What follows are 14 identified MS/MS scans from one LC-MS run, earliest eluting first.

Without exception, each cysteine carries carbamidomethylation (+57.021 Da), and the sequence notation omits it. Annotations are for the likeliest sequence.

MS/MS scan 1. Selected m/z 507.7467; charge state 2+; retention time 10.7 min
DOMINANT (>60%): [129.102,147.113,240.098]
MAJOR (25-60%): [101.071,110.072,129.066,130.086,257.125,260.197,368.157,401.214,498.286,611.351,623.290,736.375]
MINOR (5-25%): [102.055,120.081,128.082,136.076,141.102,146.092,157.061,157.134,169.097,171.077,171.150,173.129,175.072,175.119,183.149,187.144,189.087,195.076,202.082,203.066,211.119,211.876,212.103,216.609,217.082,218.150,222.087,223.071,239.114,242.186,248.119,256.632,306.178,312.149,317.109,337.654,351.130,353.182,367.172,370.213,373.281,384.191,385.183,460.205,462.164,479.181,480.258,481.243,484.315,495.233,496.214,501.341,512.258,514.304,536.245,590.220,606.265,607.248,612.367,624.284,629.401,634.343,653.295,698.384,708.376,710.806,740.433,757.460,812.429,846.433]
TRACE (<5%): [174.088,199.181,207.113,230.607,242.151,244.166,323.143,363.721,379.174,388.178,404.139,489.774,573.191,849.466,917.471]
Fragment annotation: 102.055 immonium E, 175.072 a2, 175.119 y1, 203.066 b2, 306.178 y5(2+), 317.109 b3, 384.191 y3-NH3, 401.214 y3, 404.139 b4, 514.304 y4, 611.351 y5, 698.384 y6, 812.429 y7
Best candidate: SDNSPLPER [fairly confident]
Mods: none
Matched intensity: 13%
Bond coverage: 6 of 8
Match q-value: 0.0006
Protein match: Topoisomerase I damage affected protein 2 (TDA2, P40045)
Measured neutral mass: 1013.479 Da

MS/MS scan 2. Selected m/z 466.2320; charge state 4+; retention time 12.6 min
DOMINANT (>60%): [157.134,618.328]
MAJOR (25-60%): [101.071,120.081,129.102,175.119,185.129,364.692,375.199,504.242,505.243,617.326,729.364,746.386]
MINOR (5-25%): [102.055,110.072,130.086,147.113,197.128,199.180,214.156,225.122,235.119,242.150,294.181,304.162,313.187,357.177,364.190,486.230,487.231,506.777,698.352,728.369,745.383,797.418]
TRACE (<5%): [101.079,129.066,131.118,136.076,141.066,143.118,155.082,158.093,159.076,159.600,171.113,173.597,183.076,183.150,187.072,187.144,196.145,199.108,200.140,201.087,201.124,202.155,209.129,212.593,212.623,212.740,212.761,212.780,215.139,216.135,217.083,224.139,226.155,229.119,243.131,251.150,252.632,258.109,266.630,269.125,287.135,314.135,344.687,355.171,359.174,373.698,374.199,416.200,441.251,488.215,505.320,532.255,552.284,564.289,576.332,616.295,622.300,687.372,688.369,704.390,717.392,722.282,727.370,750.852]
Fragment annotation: 101.071 immonium Q, 102.055 immonium E, 110.072 immonium H, 120.081 immonium F, 129.102 y1-H2O, 130.086 y1-NH3, 147.113 y1, 173.597 b3-NH3(2+), 209.129 b2-NH3, 226.155 b2, 266.630 b5-NH3(2+), 294.181 y2, 359.174 b7-H2O(2+), 441.251 y3, 506.777 y8(2+), 532.255 b5-NH3, 552.284 y4-NH3, 564.289 y9(2+), 698.352 y5, 797.418 y6
Best candidate: KPHGEADDSKVEQFFK [fairly confident]
Mods: none
Matched intensity: 21%
Bond coverage: 8 of 15
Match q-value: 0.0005
Protein match: Glucose-6-phosphate 1-dehydrogenase (ZWF1, P11412)
Measured neutral mass: 1860.899 Da

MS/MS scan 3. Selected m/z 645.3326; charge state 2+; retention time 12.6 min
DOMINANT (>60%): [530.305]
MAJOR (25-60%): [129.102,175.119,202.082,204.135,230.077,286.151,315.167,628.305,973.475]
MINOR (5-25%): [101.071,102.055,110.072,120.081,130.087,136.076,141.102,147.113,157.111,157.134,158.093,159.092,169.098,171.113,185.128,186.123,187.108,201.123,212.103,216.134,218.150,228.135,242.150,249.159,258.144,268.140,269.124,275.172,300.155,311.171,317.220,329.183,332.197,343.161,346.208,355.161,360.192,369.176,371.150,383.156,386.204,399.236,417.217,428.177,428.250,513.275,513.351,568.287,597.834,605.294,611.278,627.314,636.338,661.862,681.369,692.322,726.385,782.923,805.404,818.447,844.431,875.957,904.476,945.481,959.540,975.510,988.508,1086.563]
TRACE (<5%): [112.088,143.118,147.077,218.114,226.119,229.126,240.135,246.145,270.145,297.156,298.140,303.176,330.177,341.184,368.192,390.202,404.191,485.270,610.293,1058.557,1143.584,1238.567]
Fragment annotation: 101.071 immonium Q, 102.055 immonium E, 129.102 y1-H2O, 130.087 y1-NH3, 147.113 y1, 202.082 b2, 258.144 y2-H2O, 297.156 b3-H2O, 298.140 b3-NH3, 315.167 b3, 368.192 b4-H2O, 369.176 b4-NH3, 386.204 b4, 390.202 y3, 485.270 b5, 605.294 y5, 636.338 prec-H2O(2+), 692.322 y6, 805.404 y7, 904.476 y8, 975.510 y9
Best candidate: SNLAVISSQNEK [fairly confident]
Mods: none
Matched intensity: 23%
Bond coverage: 8 of 11
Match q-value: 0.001
Protein match: PAN2-PAN3 deadenylation complex catalytic subunit PAN2 (PAN2, P53010)
Measured neutral mass: 1288.651 Da
Apparently also in the isolation window: RPANEIYEIGK, 2+, precursor 645.35. Ions: 204.135 y2, 317.220 y3, 568.287 b5, 681.369 b6, 844.431 b7, 973.475 b8, 1086.563 b9, 1143.584 b10

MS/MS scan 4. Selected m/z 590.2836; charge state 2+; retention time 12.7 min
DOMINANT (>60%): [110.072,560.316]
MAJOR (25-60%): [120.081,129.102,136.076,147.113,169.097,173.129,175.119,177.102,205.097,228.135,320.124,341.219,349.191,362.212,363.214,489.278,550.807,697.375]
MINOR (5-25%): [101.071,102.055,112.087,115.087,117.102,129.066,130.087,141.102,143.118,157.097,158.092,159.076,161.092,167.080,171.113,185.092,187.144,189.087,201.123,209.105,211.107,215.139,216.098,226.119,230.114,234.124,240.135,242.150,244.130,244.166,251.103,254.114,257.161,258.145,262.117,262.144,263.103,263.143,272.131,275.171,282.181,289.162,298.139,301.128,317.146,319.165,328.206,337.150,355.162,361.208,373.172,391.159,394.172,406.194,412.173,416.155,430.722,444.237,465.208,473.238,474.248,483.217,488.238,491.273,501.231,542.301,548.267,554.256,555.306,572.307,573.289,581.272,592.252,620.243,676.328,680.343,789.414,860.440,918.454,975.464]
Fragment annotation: 101.071 immonium Q, 102.055 immonium E, 120.081 immonium F, 129.102 y1-H2O, 130.087 y1-NH3, 147.113 y1, 234.124 a2, 258.145 y2-H2O, 262.117 b2, 373.172 y3-NH3, 391.159 b3, 548.267 y5, 581.272 prec-H2O(2+), 676.328 y6, 789.414 y7, 918.454 y8
Best candidate: NFELQSANEK [fairly confident]
Mods: none
Matched intensity: 17%
Bond coverage: 5 of 9
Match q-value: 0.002
Protein match: Golgin IMH1 (IMH1, Q06704)
Measured neutral mass: 1178.553 Da

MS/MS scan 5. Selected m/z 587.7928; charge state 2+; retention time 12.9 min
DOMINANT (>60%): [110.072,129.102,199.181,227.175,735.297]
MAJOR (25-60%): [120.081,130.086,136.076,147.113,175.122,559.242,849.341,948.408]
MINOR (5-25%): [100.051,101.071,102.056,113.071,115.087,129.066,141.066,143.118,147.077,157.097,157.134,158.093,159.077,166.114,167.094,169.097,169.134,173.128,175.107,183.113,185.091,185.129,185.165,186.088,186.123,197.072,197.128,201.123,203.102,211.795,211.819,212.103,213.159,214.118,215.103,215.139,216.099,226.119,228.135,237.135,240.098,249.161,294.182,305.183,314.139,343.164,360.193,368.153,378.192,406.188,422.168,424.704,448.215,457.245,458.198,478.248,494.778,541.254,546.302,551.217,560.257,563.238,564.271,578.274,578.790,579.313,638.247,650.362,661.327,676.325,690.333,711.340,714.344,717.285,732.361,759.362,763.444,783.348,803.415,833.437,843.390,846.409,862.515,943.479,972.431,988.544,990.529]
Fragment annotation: 102.056 immonium E, 129.102 y1-H2O, 130.086 y1-NH3, 147.113 y1, 199.181 a2, 227.175 b2, 368.153 y6(2+), 422.168 y3, 551.217 y4, 578.790 prec-H2O(2+), 638.247 y5, 717.285 y6-H2O, 735.297 y6, 849.341 y7, 948.408 y8
Best candidate: LIVNPSECDK [confident]
Mods: only the fixed ones
Matched intensity: 32%
Bond coverage: 7 of 9
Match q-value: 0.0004
Protein match: U3 small nucleolar RNA-associated protein 22 (UTP22, P53254)
Measured neutral mass: 1173.571 Da

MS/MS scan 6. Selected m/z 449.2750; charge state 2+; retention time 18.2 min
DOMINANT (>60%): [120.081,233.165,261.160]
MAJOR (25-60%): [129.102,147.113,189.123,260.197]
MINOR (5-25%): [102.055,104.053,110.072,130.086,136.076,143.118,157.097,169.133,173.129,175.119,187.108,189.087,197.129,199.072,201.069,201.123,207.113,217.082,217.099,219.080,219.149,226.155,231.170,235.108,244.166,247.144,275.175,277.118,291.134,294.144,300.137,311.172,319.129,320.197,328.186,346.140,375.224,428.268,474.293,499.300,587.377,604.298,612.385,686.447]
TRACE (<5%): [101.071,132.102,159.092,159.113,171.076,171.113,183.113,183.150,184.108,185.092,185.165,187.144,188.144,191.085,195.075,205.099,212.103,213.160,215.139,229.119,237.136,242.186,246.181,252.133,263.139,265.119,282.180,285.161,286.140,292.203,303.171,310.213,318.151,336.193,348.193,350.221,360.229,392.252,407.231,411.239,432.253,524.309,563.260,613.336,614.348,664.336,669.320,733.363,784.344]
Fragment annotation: 129.102 y1-H2O, 130.086 y1-NH3, 147.113 y1, 184.108 a2, 195.075 b2-NH3, 212.103 b2, 242.186 y2-H2O, 260.197 y2, 294.144 b3-NH3, 311.172 b3, 375.224 y3, 392.252 y7(2+), 407.231 b4-NH3, 474.293 y4, 587.377 y5, 686.447 y6
Best candidate: NPVLVDIK [fairly confident]
Mods: none
Matched intensity: 18%
Bond coverage: 7 of 7
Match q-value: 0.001
Protein match: Transcription initiation factor IIE subunit beta (TFA2, P36145)
Measured neutral mass: 896.535 Da

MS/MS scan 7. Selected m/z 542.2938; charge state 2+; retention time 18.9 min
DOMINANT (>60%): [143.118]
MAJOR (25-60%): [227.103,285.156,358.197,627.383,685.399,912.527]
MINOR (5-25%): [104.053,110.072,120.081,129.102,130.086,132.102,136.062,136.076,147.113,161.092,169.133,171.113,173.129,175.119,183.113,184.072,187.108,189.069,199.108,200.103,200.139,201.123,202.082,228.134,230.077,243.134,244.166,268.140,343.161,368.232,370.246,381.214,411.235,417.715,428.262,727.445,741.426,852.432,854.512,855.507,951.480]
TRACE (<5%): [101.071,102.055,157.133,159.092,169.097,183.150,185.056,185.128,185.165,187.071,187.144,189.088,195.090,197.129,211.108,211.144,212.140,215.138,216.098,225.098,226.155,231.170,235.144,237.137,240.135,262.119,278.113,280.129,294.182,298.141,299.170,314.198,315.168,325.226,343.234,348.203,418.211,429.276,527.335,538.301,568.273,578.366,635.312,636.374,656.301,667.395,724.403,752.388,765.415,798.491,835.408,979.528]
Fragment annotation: 102.055 immonium E, 175.119 y1, 202.082 a2, 230.077 b2, 314.198 y5(2+), 315.168 a3, 343.161 b3, 627.383 y5, 724.403 y6-NH3, 741.426 y6, 854.512 y7
Best candidate: NDINPLIER [fairly confident]
Mods: none
Matched intensity: 14%
Bond coverage: 4 of 8
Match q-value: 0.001
Protein match: Trafficking protein particle complex III-specific subunit 85 (TRS85, P46944)
Measured neutral mass: 1082.573 Da

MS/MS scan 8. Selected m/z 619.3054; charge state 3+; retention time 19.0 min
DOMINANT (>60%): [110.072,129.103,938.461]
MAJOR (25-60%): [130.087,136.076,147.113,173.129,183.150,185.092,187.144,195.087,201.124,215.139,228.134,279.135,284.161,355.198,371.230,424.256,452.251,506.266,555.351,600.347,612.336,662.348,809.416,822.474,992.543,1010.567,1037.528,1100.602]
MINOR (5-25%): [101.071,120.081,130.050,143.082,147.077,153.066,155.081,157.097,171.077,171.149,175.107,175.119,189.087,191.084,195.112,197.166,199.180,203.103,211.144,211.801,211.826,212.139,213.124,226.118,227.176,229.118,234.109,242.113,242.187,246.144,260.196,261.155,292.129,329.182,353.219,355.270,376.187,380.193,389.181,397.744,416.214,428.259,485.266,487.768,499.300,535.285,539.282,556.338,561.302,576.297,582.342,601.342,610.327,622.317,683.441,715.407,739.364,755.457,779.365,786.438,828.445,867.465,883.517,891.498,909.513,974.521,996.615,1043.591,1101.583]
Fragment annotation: 129.103 y1-H2O, 130.087 y1-NH3, 136.076 immonium Y, 147.113 y1, 261.155 y3, 376.187 y4, 428.259 b4, 499.300 b5, 576.297 y6, 582.342 b6-H2O, 600.347 b6, 739.364 y7, 828.445 b8
Best candidate: RGTIATLDDSSYSIDGGK [fairly confident]
Mods: none
Matched intensity: 16%
Bond coverage: 9 of 17
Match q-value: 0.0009
Protein match: Glutamate synthase [NADH] (GLT1, Q12680)
Measured neutral mass: 1854.894 Da

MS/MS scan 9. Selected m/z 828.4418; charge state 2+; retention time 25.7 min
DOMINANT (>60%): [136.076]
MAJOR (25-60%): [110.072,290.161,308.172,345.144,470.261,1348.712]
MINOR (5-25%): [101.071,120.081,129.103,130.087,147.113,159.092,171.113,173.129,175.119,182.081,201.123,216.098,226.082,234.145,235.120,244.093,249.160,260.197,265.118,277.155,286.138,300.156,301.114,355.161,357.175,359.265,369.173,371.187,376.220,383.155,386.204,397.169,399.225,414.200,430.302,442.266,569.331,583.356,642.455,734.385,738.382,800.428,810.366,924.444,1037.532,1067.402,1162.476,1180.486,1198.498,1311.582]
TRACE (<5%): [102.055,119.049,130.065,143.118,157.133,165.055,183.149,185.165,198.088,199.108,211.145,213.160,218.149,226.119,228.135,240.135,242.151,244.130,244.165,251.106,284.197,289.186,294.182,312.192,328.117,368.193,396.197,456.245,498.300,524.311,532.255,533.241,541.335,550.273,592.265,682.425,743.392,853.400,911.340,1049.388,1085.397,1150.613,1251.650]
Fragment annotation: 101.071 immonium Q, 110.072 immonium H, 120.081 immonium F, 129.103 y1-H2O, 130.087 y1-NH3, 143.118 a2, 147.113 y1, 171.113 b2, 201.123 y2-NH3, 218.149 y2, 289.186 y3, 290.161 b3-H2O, 294.182 int(PTI-H2O), 300.156 int(IAD), 308.172 b3, 312.192 int(PTI), 376.220 y4, 734.385 y14-H2O(2+), 738.382 y7, 743.392 y14(2+), 853.400 y8, 924.444 y9, 1037.532 y10, 1150.613 y11, 1251.650 y12, 1348.712 y13
Best candidate: GIHPTIIADSFQSAAK [confident]
Mods: none
Matched intensity: 34%
Bond coverage: 12 of 15
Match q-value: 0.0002
Protein match: T-complex protein 1 subunit delta (CCT4, P39078)
Measured neutral mass: 1654.869 Da

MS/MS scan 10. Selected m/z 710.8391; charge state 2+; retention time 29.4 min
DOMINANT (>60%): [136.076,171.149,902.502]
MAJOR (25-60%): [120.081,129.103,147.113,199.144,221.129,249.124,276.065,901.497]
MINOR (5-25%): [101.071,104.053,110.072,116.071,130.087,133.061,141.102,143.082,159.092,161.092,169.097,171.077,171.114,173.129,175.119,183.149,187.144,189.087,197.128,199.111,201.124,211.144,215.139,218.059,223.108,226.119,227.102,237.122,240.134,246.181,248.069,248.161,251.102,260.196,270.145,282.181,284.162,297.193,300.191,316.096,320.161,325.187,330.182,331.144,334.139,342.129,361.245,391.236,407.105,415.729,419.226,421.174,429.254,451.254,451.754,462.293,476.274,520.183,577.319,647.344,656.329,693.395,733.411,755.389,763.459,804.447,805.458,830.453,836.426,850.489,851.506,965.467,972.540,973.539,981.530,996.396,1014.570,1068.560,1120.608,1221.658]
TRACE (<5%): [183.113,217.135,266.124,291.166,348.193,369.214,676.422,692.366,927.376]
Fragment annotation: 104.053 immonium M, 110.072 immonium H, 120.081 immonium F, 129.103 y1-H2O, 130.087 y1-NH3, 147.113 y1, 248.069 a2, 260.196 y2, 266.124 int(AHG), 276.065 b2, 330.182 int(SFL-H2O), 348.193 int(SFL), 407.105 b3, 415.729 y8(2+), 419.226 int(ASFL), 451.254 y9(2+), 520.183 b4, 693.395 y7, 830.453 y8, 901.497 y9, 927.376 b9, 996.396 b10-H2O, 1014.570 y10
Best candidate: DCMIAHGAASFLK [confident]
Mods: only the fixed ones
Matched intensity: 29%
Bond coverage: 8 of 12
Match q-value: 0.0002
Protein match: DNA-directed RNA polymerase II subunit RPB2 (RPB2, P08518)
Measured neutral mass: 1419.664 Da

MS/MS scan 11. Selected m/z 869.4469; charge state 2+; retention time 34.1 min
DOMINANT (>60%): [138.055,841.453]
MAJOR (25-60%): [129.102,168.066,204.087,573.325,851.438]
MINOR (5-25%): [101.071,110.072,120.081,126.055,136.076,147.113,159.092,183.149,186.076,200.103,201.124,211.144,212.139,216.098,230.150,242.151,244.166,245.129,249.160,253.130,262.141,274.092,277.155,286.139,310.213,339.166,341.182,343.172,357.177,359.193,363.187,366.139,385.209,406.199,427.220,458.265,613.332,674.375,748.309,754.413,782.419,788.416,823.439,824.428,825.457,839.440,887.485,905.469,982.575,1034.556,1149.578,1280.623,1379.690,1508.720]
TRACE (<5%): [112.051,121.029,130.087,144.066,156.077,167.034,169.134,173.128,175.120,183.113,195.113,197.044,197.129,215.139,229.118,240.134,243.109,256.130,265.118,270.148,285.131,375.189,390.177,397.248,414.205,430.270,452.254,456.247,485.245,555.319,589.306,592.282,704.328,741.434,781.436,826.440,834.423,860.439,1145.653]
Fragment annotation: 120.081 immonium F, 129.102 y1-H2O, 130.087 y1-NH3, 147.113 y1, 212.139 b2-H2O, 230.150 b2, 262.141 y2, 341.182 b3-H2O, 359.193 b3, 363.187 y3, 427.220 int(PLTD), 430.270 a4, 458.265 b4, 555.319 y5-H2O, 573.325 y5, 589.306 b5, 674.375 y6, 704.328 b6, 788.416 y7, 860.439 prec-H2O(2+), 887.485 y8, 1034.556 y9, 1149.578 y10, 1280.623 y11, 1379.690 y12, 1508.720 y13
Best candidate: TKEVMDFVNTPLTDK [fairly confident]
Mods: none
Matched intensity: 28%
Bond coverage: 12 of 14
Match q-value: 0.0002
Protein match: RNA polymerase-associated protein RTF1 (RTF1, P53064)
Measured neutral mass: 1736.879 Da

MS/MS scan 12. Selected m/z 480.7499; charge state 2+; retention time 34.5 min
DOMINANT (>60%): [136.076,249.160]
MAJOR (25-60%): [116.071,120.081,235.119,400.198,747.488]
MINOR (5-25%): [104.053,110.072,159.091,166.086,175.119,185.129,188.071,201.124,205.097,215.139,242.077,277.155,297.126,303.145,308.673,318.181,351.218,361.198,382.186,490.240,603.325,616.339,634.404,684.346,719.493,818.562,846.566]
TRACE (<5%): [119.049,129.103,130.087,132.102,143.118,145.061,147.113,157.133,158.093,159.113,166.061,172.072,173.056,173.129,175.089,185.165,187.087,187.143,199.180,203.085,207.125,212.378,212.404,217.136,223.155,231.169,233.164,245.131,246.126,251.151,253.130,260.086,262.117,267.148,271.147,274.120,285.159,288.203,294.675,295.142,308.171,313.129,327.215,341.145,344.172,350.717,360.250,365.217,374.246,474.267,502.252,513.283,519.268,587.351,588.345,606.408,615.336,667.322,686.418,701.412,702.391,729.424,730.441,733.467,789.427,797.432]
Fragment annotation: 158.093 y1-NH3, 159.091 immonium W, 172.072 b2, 175.119 y1, 242.077 b3-NH3, 341.145 b4-NH3, 344.172 y2-NH3, 361.198 y2, 490.240 y3, 603.325 y4, 702.391 y5, 789.427 y6
Best candidate: NGSVLEWR [fairly confident]
Mods: none
Matched intensity: 8%
Bond coverage: 6 of 7
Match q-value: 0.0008
Protein match: Trehalose synthase complex regulatory subunit TPS3 (TPS3, P38426)
Measured neutral mass: 959.485 Da

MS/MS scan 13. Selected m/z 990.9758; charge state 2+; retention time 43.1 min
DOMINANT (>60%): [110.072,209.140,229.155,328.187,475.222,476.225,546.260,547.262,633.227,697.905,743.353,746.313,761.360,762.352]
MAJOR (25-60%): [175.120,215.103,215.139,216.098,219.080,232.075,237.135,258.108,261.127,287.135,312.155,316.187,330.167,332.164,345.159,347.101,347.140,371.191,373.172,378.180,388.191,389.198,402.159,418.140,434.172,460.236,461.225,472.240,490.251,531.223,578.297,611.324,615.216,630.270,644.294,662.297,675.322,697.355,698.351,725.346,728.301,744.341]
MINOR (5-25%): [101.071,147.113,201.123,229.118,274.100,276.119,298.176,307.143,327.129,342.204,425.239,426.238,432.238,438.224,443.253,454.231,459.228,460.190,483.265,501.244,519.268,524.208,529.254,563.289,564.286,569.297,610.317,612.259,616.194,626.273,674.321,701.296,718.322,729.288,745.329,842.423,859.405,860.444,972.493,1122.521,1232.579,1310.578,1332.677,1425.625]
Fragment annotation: 147.113 y1, 201.123 a2, 229.118 b2, 307.143 y2, 312.155 b3-H2O, 330.167 b3, 378.180 y3, 425.239 b4-H2O, 443.253 b4, 578.297 y5, 1122.521 y10, 1310.578 y12, 1425.625 y13
Best candidate: IDTLLDSTTDDNVSIACK [fairly confident]
Mods: only the fixed ones
Matched intensity: 9%
Bond coverage: 10 of 17
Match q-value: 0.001
Protein match: Superkiller protein 3 (SKI3, P17883)
Measured neutral mass: 1979.937 Da

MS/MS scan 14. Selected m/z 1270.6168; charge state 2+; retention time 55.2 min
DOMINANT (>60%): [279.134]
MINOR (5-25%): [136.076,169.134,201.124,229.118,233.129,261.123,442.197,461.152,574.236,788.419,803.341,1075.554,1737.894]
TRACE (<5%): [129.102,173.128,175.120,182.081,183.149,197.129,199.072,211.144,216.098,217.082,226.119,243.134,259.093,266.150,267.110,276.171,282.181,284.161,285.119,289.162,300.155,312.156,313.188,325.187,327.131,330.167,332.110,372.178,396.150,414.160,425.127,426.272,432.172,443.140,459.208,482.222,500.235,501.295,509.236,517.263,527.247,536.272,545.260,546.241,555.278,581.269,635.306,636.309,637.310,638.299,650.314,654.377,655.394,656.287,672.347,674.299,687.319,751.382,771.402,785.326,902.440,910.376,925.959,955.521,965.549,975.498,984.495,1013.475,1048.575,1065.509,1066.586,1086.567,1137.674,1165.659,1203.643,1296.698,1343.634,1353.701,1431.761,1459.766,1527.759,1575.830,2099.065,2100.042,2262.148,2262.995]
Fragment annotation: 136.076 immonium Y, 175.120 y1, 199.072 b2-H2O, 217.082 b2, 289.162 y2, 443.140 b4-H2O, 461.152 b4, 546.241 a5, 574.236 b5, 581.269 y4, 687.319 b6, 788.419 y13(2+), 975.498 y16-NH3(2+), 1075.554 y9, 1203.643 y10, 1575.830 y13
Best candidate: (ac)-SSEDIIYDPQFKPVQGIYENR [confident]
Mods: acetylation on the N-terminus
Matched intensity: 17%
Bond coverage: 10 of 20
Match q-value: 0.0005
Protein match: Alpha-mannosidase (AMS1, P22855)
Measured neutral mass: 2539.219 Da

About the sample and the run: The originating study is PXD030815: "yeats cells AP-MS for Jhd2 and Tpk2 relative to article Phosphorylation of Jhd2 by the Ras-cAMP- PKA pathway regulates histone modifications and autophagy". organism=Saccharomyces cerevisiae. Experimental condition: material: affinity-purified protein complexes from cell lysate; medium: YPD rich medium; time: grown to OD600 1.0; extract: anti-FLAG or IgG bead affinity purification, on-bead trypsin digest. Cleavage enzyme: trypsin. Fragmentation was carried out by HCD, with Q Exactive HF as the instrument.